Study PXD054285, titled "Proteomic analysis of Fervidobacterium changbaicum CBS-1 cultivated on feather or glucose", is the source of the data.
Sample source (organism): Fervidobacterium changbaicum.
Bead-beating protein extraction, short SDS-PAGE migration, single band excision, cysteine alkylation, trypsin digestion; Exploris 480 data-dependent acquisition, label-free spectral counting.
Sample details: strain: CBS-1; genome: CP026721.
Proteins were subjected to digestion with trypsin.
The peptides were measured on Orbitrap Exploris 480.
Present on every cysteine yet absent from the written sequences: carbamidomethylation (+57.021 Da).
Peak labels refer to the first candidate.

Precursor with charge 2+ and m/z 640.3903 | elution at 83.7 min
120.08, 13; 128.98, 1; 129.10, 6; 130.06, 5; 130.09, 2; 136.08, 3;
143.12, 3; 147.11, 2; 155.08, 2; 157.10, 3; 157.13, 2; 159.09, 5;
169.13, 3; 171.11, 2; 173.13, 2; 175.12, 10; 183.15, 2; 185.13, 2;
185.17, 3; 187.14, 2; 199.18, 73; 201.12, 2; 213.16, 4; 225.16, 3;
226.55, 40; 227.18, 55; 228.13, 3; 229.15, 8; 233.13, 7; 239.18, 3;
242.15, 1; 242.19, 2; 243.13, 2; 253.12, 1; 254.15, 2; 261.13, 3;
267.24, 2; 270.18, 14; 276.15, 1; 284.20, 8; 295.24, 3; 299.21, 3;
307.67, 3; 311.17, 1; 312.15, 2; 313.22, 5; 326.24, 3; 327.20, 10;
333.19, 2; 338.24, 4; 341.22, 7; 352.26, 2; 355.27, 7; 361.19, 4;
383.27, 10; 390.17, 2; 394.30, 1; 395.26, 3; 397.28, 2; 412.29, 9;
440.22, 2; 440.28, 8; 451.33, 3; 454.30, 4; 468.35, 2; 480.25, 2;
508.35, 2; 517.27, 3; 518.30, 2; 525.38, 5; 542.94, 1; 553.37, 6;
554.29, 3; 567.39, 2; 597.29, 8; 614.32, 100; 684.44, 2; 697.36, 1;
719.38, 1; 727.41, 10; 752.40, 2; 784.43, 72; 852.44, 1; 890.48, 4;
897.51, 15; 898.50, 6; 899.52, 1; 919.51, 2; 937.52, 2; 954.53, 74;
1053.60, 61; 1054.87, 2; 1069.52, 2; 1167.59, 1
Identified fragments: 129.10 internal-VG-28; 143.12 internal-GL-28; 155.08 internal-PG; 157.10 internal-VG; 171.11 internal-GL; 175.12 y1; 185.17 internal-IV-28; 199.18 a2; 213.16 internal-IV; 227.18 b2; 228.13 internal-GLG; 254.15 internal-PGV; 270.18 internal-IVG; 284.20 internal-LGI; 307.67 y6^2+; 311.17 internal-PGVG; 326.24 b3; 327.20 internal-VGLG; 341.22 internal-GLGI; 355.27 a4; 361.19 y3; 383.27 b4; 517.27 y5; 518.30 y11-18^2+; 525.38 a6; 553.37 b6; 597.29 y6-17; 614.32 y6; 727.41 y7; 784.43 y8; 897.51 y9; 954.53 y10; 1053.60 y11
ID: LIVGLGIPGVGER
Estimated confidence: 99%
Modifications: none | Chemical formula: C58H102N16O16 | Calculated monoisotopic mass: 1278.7660 Da | Intensity explained: 73% | Protein match: DNA ligase (ligA, A0AAE5XD04) | Species: Fervidobacterium changbaicum | Observed mass: 1278.766 Da | Residues the ladder does not order: G9-V10, G11-E12